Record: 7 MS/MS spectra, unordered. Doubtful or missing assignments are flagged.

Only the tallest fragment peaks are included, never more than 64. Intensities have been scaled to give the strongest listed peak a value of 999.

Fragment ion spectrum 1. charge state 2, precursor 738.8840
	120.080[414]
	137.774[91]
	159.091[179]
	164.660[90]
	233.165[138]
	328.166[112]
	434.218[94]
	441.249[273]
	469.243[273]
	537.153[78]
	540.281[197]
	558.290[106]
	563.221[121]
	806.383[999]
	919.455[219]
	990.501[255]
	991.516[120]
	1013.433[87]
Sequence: EPFIAIPGTC[Carbamidomethyl]FPK
Estimated probability: 0.85
Fragment assignments: 120.080 [immonium F] | 469.243 [b4-H2O] | 540.281 [b5-H2O] | 558.290 [b5] | 806.383 [y7] | 919.455 [y8] | 990.501 [y9]

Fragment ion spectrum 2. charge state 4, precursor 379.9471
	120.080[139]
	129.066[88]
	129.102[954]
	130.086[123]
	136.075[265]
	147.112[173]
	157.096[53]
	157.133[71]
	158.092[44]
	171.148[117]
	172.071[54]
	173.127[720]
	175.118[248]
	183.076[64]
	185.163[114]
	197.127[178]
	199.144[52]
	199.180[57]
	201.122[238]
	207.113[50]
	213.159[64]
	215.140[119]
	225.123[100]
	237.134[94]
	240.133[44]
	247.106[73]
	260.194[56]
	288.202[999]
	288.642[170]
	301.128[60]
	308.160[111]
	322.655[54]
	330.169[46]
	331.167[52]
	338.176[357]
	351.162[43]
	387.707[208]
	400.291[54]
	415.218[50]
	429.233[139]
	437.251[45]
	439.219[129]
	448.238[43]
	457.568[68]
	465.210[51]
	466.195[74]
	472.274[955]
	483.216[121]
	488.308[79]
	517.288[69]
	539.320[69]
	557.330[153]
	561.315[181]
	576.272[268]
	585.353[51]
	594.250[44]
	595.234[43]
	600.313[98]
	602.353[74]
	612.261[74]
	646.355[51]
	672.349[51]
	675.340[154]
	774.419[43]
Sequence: EQKDELVVHYEK
Estimated probability: 0.90
Fragment assignments: 129.102 [y1-H2O] | 130.086 [y1-NH3] | 136.075 [immonium Y] | 147.112 [y1] | 288.642 [y4^2] | 338.176 [y5^2] | 387.707 [y6^2] | 439.219 [y3] | 483.216 [b4-H2O] | 576.272 [y4] | 612.261 [b5-H2O] | 675.340 [y5] | 774.419 [y6]

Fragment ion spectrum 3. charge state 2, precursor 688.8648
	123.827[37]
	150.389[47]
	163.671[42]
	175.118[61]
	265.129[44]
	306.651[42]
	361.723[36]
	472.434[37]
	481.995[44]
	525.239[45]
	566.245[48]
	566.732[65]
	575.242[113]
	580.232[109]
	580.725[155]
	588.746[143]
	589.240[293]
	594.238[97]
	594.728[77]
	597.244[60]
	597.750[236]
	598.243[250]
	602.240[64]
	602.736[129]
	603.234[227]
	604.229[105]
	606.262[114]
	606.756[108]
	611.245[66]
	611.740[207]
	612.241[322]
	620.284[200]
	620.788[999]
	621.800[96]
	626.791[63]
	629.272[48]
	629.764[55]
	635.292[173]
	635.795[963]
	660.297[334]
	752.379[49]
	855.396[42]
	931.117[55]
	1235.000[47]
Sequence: no peptide assigned

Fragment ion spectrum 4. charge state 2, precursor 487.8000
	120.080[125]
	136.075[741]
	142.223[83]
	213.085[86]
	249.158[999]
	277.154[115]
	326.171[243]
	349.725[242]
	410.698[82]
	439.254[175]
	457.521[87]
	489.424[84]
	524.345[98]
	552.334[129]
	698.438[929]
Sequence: not identified

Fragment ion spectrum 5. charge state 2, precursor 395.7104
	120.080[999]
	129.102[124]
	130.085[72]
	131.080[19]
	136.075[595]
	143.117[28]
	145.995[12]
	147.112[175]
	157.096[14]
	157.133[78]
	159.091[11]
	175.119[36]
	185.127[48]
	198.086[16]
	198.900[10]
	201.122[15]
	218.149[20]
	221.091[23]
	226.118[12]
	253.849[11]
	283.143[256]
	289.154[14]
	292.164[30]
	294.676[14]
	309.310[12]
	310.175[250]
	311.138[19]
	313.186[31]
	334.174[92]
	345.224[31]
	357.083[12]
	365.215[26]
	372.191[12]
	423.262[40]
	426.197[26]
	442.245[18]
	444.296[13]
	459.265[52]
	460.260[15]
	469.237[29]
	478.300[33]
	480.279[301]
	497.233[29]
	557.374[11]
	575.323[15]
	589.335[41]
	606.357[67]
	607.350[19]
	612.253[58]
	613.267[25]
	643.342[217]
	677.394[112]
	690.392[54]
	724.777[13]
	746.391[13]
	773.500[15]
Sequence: no peptide assigned

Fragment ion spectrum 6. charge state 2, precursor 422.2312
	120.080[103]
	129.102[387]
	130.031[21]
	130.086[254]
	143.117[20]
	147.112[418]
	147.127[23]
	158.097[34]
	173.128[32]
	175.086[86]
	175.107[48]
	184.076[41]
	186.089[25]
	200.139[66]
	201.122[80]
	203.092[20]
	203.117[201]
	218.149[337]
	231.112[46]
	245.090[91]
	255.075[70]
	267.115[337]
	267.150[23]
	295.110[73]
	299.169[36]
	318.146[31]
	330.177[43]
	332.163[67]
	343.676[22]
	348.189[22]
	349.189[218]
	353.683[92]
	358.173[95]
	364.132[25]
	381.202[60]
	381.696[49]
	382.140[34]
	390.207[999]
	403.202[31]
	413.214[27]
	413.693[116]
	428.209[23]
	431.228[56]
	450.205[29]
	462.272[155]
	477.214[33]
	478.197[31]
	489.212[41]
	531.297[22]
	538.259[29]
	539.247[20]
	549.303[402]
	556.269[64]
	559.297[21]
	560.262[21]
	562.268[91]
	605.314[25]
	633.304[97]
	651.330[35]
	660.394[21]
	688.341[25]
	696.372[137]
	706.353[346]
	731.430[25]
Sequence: no confident match

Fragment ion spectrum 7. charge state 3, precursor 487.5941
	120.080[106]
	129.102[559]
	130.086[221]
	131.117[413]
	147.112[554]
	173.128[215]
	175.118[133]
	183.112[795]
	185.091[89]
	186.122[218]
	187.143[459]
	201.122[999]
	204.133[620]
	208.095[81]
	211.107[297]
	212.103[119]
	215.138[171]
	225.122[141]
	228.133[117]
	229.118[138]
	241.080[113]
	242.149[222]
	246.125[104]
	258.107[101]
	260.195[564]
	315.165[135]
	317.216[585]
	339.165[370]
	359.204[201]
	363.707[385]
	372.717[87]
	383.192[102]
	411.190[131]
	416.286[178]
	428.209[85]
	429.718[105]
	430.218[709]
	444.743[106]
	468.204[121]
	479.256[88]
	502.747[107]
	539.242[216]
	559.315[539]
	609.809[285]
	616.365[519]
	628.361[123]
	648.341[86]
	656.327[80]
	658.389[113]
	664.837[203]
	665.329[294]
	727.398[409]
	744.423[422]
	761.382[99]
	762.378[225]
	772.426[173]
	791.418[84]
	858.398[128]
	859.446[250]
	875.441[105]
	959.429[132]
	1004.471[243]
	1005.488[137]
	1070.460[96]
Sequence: no reliable match

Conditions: Source species: Caenorhabditis elegans. Sample details: material: embryos; treatment: heat stress (26 °C); extract: GFP-Trap immunoprecipitation. Cleavage enzyme: trypsin. The measurements used Orbitrap Exploris 480 as the mass spectrometer and HCD for fragmentation.